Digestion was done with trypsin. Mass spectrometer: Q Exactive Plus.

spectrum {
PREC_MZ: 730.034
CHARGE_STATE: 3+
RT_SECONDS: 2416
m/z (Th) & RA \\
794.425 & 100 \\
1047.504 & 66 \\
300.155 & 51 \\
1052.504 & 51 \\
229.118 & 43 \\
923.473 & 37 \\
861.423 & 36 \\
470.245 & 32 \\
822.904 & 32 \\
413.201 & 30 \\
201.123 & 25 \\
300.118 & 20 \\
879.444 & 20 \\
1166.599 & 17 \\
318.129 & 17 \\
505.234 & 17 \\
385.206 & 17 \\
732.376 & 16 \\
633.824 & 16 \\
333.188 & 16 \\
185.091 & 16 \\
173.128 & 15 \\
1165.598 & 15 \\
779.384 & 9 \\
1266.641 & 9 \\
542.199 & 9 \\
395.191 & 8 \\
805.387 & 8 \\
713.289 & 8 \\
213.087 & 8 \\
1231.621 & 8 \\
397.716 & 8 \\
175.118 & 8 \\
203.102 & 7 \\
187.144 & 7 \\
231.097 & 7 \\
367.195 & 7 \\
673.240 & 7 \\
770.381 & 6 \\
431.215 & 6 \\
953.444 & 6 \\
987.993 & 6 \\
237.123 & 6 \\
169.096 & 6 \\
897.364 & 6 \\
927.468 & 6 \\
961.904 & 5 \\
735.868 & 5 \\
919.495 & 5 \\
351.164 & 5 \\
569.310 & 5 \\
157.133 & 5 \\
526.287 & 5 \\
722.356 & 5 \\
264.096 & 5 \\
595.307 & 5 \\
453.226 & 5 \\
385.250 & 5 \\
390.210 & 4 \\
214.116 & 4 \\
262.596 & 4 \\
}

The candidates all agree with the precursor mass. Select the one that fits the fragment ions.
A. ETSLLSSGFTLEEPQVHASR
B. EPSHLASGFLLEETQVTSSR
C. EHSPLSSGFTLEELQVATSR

The answer is ETSLLSSGFTLEEPQVHASR, option A.

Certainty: confident
Peak annotations: 175.118 y1, 333.188 y3, 470.245 y4, 569.310 y5, 794.425 y7, 397.716 y7^2+, 923.473 y8, 1052.504 y9, 1165.598 y10, 1266.641 y11, 633.824 y11^2+, 735.868 y13^2+, 779.384 y14^2+, 822.904 y15^2+, 879.444 y16^2+, 231.097 b2, 318.129 b3, 431.215 b4, 770.381 y14-H2O^2+, 927.468 y17-NH3^2+, 213.087 b2-H2O, 300.118 b3-H2O, 413.201 b4-H2O, 526.287 b5-H2O, 203.102 a2, 173.128 internal SL-CO, 201.123 internal SL, 1166.599 y10 M+1